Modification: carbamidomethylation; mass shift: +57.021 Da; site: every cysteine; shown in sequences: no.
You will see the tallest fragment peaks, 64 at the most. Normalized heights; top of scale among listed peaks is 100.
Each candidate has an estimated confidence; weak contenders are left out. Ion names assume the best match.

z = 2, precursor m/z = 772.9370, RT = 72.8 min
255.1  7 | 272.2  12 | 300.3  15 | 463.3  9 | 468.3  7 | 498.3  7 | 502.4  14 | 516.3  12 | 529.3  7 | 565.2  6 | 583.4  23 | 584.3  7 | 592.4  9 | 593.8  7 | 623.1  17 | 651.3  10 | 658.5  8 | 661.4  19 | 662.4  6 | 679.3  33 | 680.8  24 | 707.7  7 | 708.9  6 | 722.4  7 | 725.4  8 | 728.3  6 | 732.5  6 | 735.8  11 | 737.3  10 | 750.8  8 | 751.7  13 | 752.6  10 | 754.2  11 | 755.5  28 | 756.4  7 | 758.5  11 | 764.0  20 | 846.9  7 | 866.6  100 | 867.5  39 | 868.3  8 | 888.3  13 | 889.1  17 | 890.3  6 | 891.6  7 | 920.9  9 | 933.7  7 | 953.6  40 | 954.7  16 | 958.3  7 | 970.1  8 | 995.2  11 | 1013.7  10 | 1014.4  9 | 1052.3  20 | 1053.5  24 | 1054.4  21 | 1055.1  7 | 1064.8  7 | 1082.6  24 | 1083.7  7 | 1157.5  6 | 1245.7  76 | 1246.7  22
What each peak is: 502.4 y4 | 866.6 y8 | 953.6 y9 +S | 1082.6 y10 +E | 1245.7 y11 +Y | 300.3 b2 +WI | 463.3 b3 +Y | 592.4 b4 +E | 679.3 b5 +S | 583.4 y5-18 | 468.3 y9-18^2 | 1064.8 y10-18 | 661.4 b5-18 | 272.2 a2 | 651.3 a5 | 764.0 parent-18^2 | 584.3 y5-18 13C | 662.4 b5-18 13C | 867.5 y8 13C | 954.7 y9 13C | 1083.7 y10 13C | 1246.7 y11 13C
Rank 1: WIYESPPAVLTLR (very likely, 90%)
PTMs: none | Calculated mass: 1543.8399 Da | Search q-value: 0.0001 | Precursor neutral mass: 1543.859 Da | Stretches of unproven order: W1-I2, P6-V9, L10-R13

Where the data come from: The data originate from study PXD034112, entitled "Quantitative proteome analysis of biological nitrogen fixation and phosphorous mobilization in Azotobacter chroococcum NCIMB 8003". The protein sample was treated with trypsin for digestion. Recorded with CID fragmentation (instrument: Orbitrap Fusion). MS2 resolution: low (0.5 m/z tolerance).